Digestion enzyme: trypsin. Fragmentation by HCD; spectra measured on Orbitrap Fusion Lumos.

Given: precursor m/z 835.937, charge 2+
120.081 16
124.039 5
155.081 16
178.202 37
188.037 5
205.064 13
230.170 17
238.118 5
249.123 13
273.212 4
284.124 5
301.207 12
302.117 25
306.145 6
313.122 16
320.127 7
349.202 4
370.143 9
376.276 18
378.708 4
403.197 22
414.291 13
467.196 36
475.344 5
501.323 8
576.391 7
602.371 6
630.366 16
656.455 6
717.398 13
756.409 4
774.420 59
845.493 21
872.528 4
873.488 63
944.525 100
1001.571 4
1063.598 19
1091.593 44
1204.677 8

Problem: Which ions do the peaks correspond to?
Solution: 313.122: y2 +M[+15.9949]F, 370.143: y3 +G, 467.196: y4 +P, 301.207: b1 +[+229.1629]-A, 414.291: b2 +I, 501.323: b3 +S, 630.366: b4 +E, 717.398: b5 +S, 774.420: b6 +G, 873.488: b7 +V, 944.525: b8 +A, 1091.593: b9 +F, 1204.677: b10 +I, 249.123: y2-CH4SO, 306.145: y3-CH4SO, 403.197: y4-CH4SO, 756.409: b6-H2O, 273.212: a1, 602.371: a4, 845.493: a7, 1063.598: a9, 155.081: internal PG, 205.064: internal GM[+15.9949], 302.117: internal PGM[+15.9949], 120.081: imm F, 230.170: tag ion

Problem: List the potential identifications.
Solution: [+229.1629]-AISESGVAFIPGM[+15.9949]F (very high)